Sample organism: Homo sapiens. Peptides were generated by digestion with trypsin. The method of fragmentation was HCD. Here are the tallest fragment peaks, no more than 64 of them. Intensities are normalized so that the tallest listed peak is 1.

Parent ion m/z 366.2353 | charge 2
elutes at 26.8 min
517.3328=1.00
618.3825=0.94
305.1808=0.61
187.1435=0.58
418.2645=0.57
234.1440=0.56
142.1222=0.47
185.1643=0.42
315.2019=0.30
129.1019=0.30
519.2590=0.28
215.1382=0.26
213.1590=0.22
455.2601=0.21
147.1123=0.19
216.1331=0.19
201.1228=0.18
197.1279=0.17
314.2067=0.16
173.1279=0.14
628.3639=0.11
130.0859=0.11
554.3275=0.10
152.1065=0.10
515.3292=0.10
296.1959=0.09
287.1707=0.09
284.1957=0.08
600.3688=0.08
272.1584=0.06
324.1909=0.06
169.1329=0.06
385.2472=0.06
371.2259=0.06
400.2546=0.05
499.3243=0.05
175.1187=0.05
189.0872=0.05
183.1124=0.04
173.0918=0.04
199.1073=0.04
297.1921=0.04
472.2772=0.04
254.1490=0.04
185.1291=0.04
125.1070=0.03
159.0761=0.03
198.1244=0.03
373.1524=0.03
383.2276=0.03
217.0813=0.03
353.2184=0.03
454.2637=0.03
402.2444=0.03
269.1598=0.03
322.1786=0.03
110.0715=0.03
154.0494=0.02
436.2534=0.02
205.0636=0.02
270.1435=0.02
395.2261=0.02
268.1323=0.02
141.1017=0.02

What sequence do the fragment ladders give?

The precursor m/z of 366.2353 at charge 2+ translates to a neutral mass of 730.456 Da.

Starting from water plus a proton (19.018), the y series reads from the C-terminus:
y1 147.1123: +128.0945 = K
y2 234.1440: +87.0317 = S
y3 305.1808: +71.0368 = A
y4 418.2645: +113.0837 = L/I
y5 517.3328: +99.0683 = V
y6 618.3825: +101.0497 = T
From the last y ion up to MH+: 113.08 = L/I

b series (read from the N-terminus; start 1.007, a proton):
b2 215.1382: +214.1309 = a gap (could be L/I + T, in either order)
b3 314.2067: +99.0685 = V

The matched sequence, ITVLASK, has a theoretical mass of 730.459 Da. Telling L from I takes more than these masses.

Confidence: 99%
Peak labels: y(1) (147.1123) | y(2) (234.1440) | y(3) (305.1808) | y(4) (418.2645) | y(5) (517.3328) | y(6) (618.3825) | b(2) (215.1382) | b(3) (314.2067) | y(1)-H2O (129.1019) | y(1)-NH3 (130.0859) | y(2)-H2O (216.1331) | y(3)-H2O (287.1707) | y(4)-H2O (400.2546) | y(4)-NH3++ (201.1228) | y(5)-H2O (499.3243) | y(6)-H2O (600.3688) | b(2)-H2O (197.1279) | b(3)-H2O (296.1959) | a(2) (187.1435) | int. AS (159.0761) | int. LA (185.1291) | int. VL-CO (185.1643) | int. VL (213.1590) | int. LAS-H2O (254.1490) | int. LAS (272.1584) | int. VLA (284.1957) | int. VLAS (371.2259)